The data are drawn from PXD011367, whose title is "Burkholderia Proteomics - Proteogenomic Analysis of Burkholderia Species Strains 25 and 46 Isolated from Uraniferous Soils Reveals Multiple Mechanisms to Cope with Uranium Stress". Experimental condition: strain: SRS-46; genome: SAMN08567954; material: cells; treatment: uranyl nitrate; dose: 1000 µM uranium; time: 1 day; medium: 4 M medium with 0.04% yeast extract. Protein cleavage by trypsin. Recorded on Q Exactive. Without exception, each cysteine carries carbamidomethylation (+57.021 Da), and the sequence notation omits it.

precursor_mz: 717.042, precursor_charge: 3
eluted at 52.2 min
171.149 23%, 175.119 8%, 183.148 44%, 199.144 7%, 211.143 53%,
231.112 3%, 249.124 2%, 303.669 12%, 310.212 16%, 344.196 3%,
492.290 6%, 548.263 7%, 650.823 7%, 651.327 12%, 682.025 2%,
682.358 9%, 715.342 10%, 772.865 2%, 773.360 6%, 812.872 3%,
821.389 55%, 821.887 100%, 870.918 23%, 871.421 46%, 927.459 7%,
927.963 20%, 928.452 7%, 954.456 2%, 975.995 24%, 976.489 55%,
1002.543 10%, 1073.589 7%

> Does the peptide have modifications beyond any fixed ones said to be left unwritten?
Negative.

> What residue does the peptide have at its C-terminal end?
Arginine (R)

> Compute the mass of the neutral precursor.
2148.104 Da; that is (m/z − 1.00728) times 3.

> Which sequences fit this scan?
VVPIVPDESRTFGMEGLFR, near certain

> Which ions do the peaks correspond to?
175.119 (y1 +R) | 492.290 (y4 +GLF) | 650.823 (y11++) | 715.342 (y12++ +E) | 772.865 (y13++ +D) | 821.389 (y14++ +P) | 870.918 (y15++ +V) | 927.459 (y16++ +I) | 975.995 (y17++ +P) | 199.144 (b2 +VV) | 812.872 (y14-NH3++) | 171.149 (a2) | 310.212 (internal-VPI) | 821.887 (y14++ isotope) | 871.421 (y15++ isotope) | 976.489 (y17++ isotope)

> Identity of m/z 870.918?
Identity of m/z 870.918: y15++ - the last 15 residues (VPDESRTFGMEGLFR), charge 2+.

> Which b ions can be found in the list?
b2.

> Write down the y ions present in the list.
y1, y4, y11, y12, y13, y14, y15, y16 and y17.